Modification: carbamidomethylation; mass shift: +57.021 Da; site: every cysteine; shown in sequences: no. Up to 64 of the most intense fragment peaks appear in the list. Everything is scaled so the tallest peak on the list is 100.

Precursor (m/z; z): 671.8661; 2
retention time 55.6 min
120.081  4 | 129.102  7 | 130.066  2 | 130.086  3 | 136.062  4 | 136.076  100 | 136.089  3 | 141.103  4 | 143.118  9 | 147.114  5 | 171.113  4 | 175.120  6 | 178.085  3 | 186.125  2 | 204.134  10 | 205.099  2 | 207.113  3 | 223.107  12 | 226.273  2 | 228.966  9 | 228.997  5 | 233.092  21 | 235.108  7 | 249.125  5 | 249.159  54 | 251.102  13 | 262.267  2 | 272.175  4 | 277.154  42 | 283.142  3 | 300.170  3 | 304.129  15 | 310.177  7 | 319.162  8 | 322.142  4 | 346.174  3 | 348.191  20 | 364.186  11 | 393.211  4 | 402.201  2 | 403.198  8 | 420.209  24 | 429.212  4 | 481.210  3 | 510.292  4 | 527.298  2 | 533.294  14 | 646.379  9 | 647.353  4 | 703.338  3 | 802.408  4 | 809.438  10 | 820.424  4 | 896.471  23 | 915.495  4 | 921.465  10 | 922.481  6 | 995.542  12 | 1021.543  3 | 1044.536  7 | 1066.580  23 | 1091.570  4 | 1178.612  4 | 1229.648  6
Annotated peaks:
y1 +K 147.114
y2 +G 204.134
y3 +D 319.162
y4 +T 420.209
y5 +I 533.294
y6 +I 646.379
y7 +Y 809.438
y8 +S 896.471
y9 +V 995.542
y10 +A 1066.580
y11 +Y 1229.648
b2 +IY 277.154
b3 +A 348.191
y1-18 129.102
y1-17 130.086
y2-18 186.125
y4-18 402.201
b11-18 1178.612
a2 249.159
int(AV-28) 143.118
int(AV) 171.113
int(YA-28) 207.113
int(SY-28) 223.107
int(SY-18) 233.092
int(YA) 235.108
int(SY) 251.102
int(SYI-18) 346.174
int(SYI) 364.186
imm Y 136.076
Potential peptides: {"IYAVSYIITDGK": "99%"}
PTMs: none
Calculated monoisotopic mass: 1341.7180 Da
Cleavages seen: 11 of 11
Observed mass: 1341.718 Da

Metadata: The sample: organism: Metallosphaera javensis; material: whole cells; treatment: none (host monoculture). Proteolysis: trypsin. Peptides were fragmented with HCD and the spectra were recorded on Orbitrap Exploris 480.